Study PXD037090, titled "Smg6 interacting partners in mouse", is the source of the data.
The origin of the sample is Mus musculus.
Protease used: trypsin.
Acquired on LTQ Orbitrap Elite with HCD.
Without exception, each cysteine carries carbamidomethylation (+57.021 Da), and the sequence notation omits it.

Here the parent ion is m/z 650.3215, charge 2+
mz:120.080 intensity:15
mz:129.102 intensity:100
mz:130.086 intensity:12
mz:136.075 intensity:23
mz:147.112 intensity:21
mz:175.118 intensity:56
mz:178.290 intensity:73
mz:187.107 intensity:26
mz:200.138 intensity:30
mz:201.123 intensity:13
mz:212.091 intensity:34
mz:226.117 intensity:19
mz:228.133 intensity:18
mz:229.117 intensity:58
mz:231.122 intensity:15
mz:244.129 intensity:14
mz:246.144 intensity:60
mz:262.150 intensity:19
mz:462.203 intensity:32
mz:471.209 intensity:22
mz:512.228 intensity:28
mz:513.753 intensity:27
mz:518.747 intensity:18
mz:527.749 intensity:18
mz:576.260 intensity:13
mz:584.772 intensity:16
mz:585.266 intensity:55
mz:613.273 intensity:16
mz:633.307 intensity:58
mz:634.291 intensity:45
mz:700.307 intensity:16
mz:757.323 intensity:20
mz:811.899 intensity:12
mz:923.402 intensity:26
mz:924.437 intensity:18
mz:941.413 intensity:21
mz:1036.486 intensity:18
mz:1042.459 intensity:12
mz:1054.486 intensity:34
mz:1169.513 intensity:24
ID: DKHMTSGPSINI
P(correct): 99%
Monoisotopic mass: 1298.6289 Da
Matched intensity: 40%
Protein: RIKEN cDNA 1700020N01 gene (1700020N01Rik, Q8CF20)
Taxon: Mus musculus
Order not fixed by the main ion series: D1-K2, H3-M4, P8-S9
What each peak is:
mz:120.080 intensity:15 annotation:none
mz:129.102 intensity:100 annotation:none
mz:130.086 intensity:12 annotation:none
mz:136.075 intensity:23 annotation:none
mz:147.112 intensity:21 annotation:none
mz:175.118 intensity:56 annotation:none
mz:178.290 intensity:73 annotation:none
mz:187.107 intensity:26 annotation:none
mz:200.138 intensity:30 annotation:none
mz:201.123 intensity:13 annotation:none
mz:212.091 intensity:34 annotation:none
mz:226.117 intensity:19 annotation:b2-H2O
mz:228.133 intensity:18 annotation:y2-H2O
mz:229.117 intensity:58 annotation:y2-NH3
mz:231.122 intensity:15 annotation:none
mz:244.129 intensity:14 annotation:b2
mz:246.144 intensity:60 annotation:y2
mz:262.150 intensity:19 annotation:none
mz:462.203 intensity:32 annotation:b9-H2O(2+)
mz:471.209 intensity:22 annotation:b9(2+)
mz:512.228 intensity:28 annotation:b4
mz:513.753 intensity:27 annotation:none
mz:518.747 intensity:18 annotation:b10-H2O(2+)
mz:527.749 intensity:18 annotation:b10(2+)
mz:576.260 intensity:13 annotation:b11-NH3(2+)
mz:584.772 intensity:16 annotation:b11(2+)
mz:585.266 intensity:55 annotation:none
mz:613.273 intensity:16 annotation:b5
mz:633.307 intensity:58 annotation:none
mz:634.291 intensity:45 annotation:none
mz:700.307 intensity:16 annotation:b6
mz:757.323 intensity:20 annotation:b7
mz:811.899 intensity:12 annotation:none
mz:923.402 intensity:26 annotation:b9-H2O
mz:924.437 intensity:18 annotation:none
mz:941.413 intensity:21 annotation:b9
mz:1036.486 intensity:18 annotation:b10-H2O
mz:1042.459 intensity:12 annotation:none
mz:1054.486 intensity:34 annotation:b10
mz:1169.513 intensity:24 annotation:none